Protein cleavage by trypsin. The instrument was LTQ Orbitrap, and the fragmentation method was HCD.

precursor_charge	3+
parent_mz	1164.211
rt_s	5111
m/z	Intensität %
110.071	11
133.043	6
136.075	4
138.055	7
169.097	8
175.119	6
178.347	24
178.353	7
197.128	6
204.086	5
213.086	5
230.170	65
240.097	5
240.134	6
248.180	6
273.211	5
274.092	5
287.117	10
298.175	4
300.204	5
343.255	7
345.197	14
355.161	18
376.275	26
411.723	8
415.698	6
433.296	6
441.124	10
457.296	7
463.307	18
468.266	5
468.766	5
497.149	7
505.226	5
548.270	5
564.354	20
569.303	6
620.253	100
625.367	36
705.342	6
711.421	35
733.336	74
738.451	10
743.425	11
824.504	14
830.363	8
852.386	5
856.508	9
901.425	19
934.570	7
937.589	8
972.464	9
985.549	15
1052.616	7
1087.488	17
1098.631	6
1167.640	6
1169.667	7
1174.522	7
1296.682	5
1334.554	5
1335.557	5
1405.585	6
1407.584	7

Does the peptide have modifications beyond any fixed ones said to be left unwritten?
Yes, this peptide carries a TMT 6/10/11-plex tag on the N-terminus, carbamidomethylation on C2, carbamidomethylation on C10, oxidation on M13 and a TMT 6/10/11-plex tag on K27.

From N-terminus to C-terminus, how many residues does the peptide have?
Peptide length = 27 residues.

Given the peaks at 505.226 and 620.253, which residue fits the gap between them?
Taking the difference yields 115.027, in agreement with aspartate (D), residue mass 115.027.

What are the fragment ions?
| m/z | ion |
|---|---|
| 133.043 | imm(C(cam)) |
| 169.097 | int(PA) |
| 230.170 | tag ion |
| 240.134 | int(PAA) |
| 345.197 | b1 |
| 355.161 | int(PAAD) |
| 376.275 | y1 |
| 463.307 | y2 |
| 505.226 | b2 |
| 564.354 | y3 |
| 620.253 | b3 |
| 705.342 | a4 |
| 711.421 | y4 |
| 733.336 | b4 |
| 824.504 | y5 |
| 901.425 | b6 |
| 937.589 | y6 |
| 972.464 | b7 |
| 1052.616 | y7 |
| 1087.488 | b8 |
| 1167.640 | y8 |
| 1174.522 | b9 |
| 1296.682 | y9 |
| 1334.554 | b10 |
| 1335.557 | b10 iso1 |
| 1405.585 | b11 |

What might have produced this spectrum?
(+229.16)-DC(+57.02)DLPAADSC(+57.02)AIM(+15.99)EGEDVEDDLIFTSK(+229.16)
Reliability: 90%

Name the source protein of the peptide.
Endosome/lysosome-associated apoptosis and autophagy regulator 1 (ELAPOR1, Q6UXG2, Homo sapiens), residues 952 to 978.

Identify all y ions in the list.
y1, y2, y3, y4, y5, y6, y7, y8 and y9.

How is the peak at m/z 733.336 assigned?
You are looking at b4 at m/z 733.336, which corresponds to the first 4 residues (DCDL), charge 1+.

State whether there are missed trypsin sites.
Zero missed sites.